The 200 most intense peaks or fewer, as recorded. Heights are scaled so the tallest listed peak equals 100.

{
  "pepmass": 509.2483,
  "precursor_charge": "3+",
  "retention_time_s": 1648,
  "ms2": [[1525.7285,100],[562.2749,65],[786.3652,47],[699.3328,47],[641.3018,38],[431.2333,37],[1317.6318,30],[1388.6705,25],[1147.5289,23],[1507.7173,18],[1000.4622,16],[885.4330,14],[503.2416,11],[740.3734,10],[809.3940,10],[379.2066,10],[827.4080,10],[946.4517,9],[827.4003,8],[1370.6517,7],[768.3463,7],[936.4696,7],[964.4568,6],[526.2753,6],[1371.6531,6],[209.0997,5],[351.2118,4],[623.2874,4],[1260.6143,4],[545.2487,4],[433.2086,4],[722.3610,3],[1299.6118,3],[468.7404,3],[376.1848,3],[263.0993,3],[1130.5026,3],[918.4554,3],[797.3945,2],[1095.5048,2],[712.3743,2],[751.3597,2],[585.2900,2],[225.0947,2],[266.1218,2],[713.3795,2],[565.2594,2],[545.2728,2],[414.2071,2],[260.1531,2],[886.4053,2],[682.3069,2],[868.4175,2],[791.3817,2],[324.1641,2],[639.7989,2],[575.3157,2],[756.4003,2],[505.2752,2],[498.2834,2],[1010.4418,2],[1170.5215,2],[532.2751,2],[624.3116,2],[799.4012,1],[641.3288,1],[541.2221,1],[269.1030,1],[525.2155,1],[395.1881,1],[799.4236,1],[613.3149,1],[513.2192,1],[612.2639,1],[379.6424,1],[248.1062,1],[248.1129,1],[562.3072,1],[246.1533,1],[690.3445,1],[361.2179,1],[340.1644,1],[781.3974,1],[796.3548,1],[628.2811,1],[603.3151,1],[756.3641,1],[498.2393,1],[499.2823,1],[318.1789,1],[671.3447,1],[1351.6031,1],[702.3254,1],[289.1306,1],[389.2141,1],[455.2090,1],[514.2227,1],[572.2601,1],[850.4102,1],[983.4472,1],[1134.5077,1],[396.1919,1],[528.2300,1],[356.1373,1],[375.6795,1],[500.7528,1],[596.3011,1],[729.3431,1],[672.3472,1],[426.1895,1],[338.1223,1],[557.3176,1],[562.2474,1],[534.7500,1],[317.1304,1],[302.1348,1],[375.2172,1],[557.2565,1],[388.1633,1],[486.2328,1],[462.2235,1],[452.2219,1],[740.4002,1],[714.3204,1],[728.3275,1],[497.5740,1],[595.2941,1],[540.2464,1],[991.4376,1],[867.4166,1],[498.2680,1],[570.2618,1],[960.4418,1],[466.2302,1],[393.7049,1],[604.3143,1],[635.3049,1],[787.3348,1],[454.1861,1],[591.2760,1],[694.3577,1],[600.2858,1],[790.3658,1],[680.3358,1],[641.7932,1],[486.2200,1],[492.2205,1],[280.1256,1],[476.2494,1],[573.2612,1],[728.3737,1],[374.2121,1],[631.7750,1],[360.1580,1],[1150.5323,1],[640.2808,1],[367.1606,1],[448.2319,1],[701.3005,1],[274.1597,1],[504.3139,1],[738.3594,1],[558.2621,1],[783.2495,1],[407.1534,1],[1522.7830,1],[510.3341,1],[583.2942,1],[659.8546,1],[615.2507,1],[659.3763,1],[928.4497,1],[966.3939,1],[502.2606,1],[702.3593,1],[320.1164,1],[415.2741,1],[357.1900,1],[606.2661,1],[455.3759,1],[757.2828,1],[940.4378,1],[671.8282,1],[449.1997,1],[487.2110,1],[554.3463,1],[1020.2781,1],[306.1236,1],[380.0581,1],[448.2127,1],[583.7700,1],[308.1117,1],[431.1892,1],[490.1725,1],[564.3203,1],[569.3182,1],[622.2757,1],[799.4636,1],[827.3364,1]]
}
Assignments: y2 +AR = 246.15, y3 +Q = 374.21, y4 +G = 431.23, y5 +M = 562.27, y6 +H = 699.33, y7 +S = 786.37, y8 +V = 885.43, y9 +D = 1000.46, y10 +F = 1147.53, y11 +L = 1260.61, y12 +G = 1317.63, y13 +A = 1388.67, b2 +HA = 209.10, b3 +G = 266.12, b4 +L = 379.21, b5 +F = 526.28, b6 +D = 641.30, b7 +V = 740.37, b8 +S = 827.41, b8 2+ = 414.21, b9 +H = 964.46, b10 +M = 1095.50, b13 +GQA = 1351.60, y3-NH3 = 357.19, y5-NH3 = 545.25, y6-NH3 = 682.31, y7-H2O = 768.35, y8-H2O = 867.42, y8-NH3 = 868.42, y9-NH3 = 983.45, y9-NH3 2+ = 492.22, y10-NH3 = 1130.50, y10-H2O 2+ = 565.26, y12-H2O = 1299.61, y13-H2O = 1370.65, b3-H2O = 248.11, b6-H2O = 623.29, b7-H2O = 722.36, b8-H2O = 809.39, b9-H2O = 946.45, b11-H2O = 1134.51, a4 = 351.21, a5 = 498.28, a7 = 712.37, a8 = 799.40, a9 = 936.47, parent-H2O 3+ = 503.24, parent = 1525.73, internal FD = 263.10, internal DVS = 302.13, internal GLF = 318.18, internal VSH = 324.16, internal SHM = 356.14, internal LFD = 376.18, internal MGQA = 388.16, internal AGLF = 389.21, internal GLFD = 433.21, internal FDVS = 449.20, internal HMGQ = 454.19, internal VSHM = 455.21, a5 isotope = 499.28, a7 isotope = 713.38, y13-H2O isotope = 1371.65
Peptide candidates:
* HAGLFDVSHMGQAR (confidence 99%)
Elemental formula: C65H100N22O19S; Intensity explained: 80%; Bond coverage: 13 of 13; Measured neutral mass: 1524.723 Da; Order taken from the database: none

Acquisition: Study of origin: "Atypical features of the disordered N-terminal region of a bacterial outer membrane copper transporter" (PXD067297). The sample material stems from Caulobacter vibrioides NA1000. Experimental condition: strain: NA1000; medium: PYE. Cleaved with trypsin. The data come from timsTOF Pro.